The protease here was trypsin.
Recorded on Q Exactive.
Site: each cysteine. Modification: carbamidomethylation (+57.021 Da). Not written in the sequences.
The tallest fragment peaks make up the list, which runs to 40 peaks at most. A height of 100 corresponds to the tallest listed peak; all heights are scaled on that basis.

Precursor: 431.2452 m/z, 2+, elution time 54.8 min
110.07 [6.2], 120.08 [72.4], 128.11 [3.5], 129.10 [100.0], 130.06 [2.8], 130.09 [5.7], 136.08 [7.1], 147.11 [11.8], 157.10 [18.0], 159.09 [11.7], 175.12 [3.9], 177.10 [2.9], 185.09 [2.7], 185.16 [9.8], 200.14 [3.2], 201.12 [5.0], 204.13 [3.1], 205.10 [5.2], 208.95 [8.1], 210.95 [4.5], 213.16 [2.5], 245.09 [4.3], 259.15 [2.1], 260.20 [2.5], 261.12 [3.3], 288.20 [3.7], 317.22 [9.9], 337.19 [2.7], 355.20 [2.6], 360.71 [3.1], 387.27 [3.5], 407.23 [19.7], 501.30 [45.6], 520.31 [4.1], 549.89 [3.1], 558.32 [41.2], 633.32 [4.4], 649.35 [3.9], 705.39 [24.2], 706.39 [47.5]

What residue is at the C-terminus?
The residue is lysine (K).

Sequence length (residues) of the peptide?
9 residues.

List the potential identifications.
GVFGPSLGK, probability 99%

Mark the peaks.
Imm-F (120.08), a2 (129.10), y1-NH3 (130.09), y1 (147.11), b2 (157.10), int FG-CO (177.10), int PS (185.09), int SL (201.12), y2 (204.13), int FG (205.10), y3 (317.22), int GPSL (355.20), y5 (501.30), y6 (558.32), y7 (705.39)

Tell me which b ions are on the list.
b2.

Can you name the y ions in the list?
y1, y2, y3, y5, y6 and y7.

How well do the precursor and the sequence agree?
Taking 431.2451 as the calculated m/z, the error equals +0.3 ppm.